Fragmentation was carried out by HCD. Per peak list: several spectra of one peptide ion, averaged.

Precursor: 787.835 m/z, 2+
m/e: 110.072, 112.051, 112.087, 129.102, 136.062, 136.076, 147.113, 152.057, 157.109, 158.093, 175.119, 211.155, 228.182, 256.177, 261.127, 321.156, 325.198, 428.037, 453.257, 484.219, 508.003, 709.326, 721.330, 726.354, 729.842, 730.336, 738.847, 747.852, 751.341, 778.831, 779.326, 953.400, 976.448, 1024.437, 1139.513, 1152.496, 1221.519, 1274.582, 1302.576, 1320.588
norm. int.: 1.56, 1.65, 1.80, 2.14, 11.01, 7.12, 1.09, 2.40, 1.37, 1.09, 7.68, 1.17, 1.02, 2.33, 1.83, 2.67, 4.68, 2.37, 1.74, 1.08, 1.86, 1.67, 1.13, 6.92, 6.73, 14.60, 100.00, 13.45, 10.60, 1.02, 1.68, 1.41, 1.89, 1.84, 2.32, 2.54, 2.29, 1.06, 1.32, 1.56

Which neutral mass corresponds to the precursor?
1573.655 Da, the result of (m/z minus 1.00728) times 2.

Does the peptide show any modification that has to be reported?
Yes. Modification entry: phosphorylation on S3.

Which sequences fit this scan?
1. RVS(+79.97)QASDSYYYR [0.99]

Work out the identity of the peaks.
ion	m/z
imm. R-NH3	112.087
imm. Y	136.076
y1-H2O+	157.109
y1-NH3+	158.093
y1+	175.119
a2+	228.182
b2+	256.177
y2-NH3+	321.156
b3-H3PO4+	325.198
b4-H3PO4+	453.257
y3-NH3+	484.219
b7-H3PO4+	726.354
prec-H3PO4++	738.847
y5+	751.341
prec-H2O++	778.831
prec-NH3++	779.326
y7+	953.400
b9-H3PO4+	976.448
y8+	1024.437
b10-H3PO4+	1139.513
y9+	1152.496
y10-H3PO4+	1221.519
b11-H3PO4+	1302.576
y11-H3PO4+	1320.588

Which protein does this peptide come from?
Protein ElaB (elaB, P0AEH5), residues 53 to 64.

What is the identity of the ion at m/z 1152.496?
You are looking at y9+ at m/z 1152.496, which corresponds to the last 9 residues (QASDSYYYR), charge 1+.

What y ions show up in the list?
y1, y5, y7, y8 and y9.